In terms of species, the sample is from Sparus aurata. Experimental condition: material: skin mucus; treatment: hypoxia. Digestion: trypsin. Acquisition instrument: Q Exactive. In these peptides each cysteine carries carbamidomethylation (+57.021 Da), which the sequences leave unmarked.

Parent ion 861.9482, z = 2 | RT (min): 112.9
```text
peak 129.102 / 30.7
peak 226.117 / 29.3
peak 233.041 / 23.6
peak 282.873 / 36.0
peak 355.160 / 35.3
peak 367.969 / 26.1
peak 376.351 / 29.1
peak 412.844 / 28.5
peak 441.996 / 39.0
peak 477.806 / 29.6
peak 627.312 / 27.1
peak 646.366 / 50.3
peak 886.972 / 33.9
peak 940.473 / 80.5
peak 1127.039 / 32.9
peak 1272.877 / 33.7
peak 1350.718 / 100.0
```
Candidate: DKEPTIVYMPLFNR
Reliability: 60%
Runners-up: something else (confidence 40%)
Ion assignments:
1350.718 → y11
940.473 → y7
646.366 → y5
355.160 → b3-H2O
226.117 → b2-H2O